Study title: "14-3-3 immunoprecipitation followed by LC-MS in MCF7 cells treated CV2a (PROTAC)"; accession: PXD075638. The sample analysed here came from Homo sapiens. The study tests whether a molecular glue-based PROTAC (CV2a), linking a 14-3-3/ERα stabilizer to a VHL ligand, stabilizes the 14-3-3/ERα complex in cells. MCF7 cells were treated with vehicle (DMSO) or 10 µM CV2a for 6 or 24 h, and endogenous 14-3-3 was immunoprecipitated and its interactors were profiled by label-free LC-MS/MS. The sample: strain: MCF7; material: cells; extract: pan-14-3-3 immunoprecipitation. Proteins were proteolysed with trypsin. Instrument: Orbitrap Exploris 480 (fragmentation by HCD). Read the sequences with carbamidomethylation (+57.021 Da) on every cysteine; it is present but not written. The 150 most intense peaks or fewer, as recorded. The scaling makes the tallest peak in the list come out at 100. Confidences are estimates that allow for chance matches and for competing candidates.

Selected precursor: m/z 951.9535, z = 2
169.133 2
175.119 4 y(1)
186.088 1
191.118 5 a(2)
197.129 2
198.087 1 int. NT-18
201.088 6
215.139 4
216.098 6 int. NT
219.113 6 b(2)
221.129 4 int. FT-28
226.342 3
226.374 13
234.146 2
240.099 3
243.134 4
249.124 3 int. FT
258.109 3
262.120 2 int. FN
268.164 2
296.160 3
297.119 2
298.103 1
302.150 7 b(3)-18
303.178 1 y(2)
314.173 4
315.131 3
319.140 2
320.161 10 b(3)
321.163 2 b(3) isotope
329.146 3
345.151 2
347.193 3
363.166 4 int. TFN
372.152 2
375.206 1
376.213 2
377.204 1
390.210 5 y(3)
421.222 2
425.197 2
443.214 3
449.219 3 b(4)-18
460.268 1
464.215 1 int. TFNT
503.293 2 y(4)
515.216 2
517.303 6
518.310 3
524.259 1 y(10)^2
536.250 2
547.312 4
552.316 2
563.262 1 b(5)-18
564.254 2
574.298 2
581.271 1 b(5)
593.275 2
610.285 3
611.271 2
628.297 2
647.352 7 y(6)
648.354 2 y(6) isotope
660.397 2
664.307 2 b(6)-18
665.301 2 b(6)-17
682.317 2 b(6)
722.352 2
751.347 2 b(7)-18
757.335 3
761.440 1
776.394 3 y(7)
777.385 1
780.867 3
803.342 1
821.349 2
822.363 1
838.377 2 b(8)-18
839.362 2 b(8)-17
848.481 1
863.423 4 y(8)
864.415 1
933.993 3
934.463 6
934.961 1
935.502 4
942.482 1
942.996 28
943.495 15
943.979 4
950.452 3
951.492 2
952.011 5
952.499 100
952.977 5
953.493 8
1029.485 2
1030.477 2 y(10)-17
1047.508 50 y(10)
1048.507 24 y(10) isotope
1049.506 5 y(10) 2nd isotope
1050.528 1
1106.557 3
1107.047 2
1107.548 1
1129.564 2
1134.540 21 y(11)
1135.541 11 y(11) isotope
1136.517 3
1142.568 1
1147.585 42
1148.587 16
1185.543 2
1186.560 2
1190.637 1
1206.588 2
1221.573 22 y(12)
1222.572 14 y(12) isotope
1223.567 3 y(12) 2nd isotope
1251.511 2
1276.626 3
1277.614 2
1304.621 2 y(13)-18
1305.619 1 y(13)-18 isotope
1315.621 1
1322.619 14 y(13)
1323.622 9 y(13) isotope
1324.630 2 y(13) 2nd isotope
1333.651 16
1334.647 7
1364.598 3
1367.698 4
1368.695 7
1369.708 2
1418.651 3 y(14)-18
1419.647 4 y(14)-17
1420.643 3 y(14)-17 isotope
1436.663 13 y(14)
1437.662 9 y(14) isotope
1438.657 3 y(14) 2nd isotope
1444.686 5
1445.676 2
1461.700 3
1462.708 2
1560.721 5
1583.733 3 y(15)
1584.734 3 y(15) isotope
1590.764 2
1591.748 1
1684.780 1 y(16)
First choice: AFTFNTSSPSSEGSLSQR - 90%
Theoretical neutral mass: 1901.8755 Da
Share of listed intensity explained: 41%
Backbone bonds with an ion: 14 of 17
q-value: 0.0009
Protein match: RAF proto-oncogene serine/threonine-protein kinase (RAF1, P04049)
Species: Homo sapiens
Cleavage: one end was not made by the enzyme
Order not fixed by the main ion series: A1-F2, P9-S10, G13-S14